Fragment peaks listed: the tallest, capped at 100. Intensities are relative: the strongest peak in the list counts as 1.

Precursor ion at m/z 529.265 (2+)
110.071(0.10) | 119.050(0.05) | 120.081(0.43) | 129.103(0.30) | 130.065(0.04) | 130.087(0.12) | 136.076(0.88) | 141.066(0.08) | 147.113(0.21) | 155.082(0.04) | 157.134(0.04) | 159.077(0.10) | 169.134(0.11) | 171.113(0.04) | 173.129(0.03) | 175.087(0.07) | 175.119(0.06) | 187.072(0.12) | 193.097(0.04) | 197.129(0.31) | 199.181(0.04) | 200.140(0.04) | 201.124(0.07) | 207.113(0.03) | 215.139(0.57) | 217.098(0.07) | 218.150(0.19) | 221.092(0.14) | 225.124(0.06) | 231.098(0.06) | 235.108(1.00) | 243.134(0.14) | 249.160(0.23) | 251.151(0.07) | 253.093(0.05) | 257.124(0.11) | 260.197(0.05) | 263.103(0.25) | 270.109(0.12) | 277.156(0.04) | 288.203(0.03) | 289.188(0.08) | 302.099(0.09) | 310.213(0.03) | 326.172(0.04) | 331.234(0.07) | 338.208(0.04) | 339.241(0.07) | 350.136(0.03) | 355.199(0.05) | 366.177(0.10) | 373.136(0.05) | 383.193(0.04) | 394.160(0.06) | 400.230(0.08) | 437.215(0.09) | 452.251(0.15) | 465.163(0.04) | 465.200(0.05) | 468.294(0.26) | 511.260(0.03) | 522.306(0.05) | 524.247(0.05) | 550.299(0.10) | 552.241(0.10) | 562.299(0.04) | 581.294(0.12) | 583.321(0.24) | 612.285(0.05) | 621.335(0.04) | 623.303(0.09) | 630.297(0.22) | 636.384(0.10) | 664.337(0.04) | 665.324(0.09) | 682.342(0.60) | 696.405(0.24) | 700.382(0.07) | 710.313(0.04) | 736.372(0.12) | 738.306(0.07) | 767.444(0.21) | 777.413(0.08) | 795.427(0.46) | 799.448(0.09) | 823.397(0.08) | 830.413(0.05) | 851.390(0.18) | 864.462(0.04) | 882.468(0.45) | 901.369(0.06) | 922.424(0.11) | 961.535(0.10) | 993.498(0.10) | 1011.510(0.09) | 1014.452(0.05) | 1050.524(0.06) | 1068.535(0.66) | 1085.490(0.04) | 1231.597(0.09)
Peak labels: 120.081 = imm(F), 129.103 = y1-H2O, 130.087 = y1-NH3, 136.076 = imm(Y), 147.113 = y1, 200.140 = y2-H2O, 201.124 = y2-NH3, 218.150 = y2, 235.108 = a2, 263.103 = b2, 289.188 = y3, 394.160 = internal TEY, 452.251 = y4, 465.200 = internal TEYA, 581.294 = y5, 664.337 = y6-H2O, 682.342 = y6, 777.413 = y7-H2O, 795.427 = y7
Sequence: DFLTEYAAK [very strong]
Modified residues: none; Elemental formula: C49H72N10O16; Calculated mass: 1056.5128 Da; Explained intensity: 38%; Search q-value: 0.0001; Order not fixed by the main ion series: D1-F2

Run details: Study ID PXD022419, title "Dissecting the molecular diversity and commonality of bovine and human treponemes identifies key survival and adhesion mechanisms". Recorded for this sample: organism: Treponema phagedenis; material: cell pellet. Digested with trypsin. Data acquired on Q Exactive.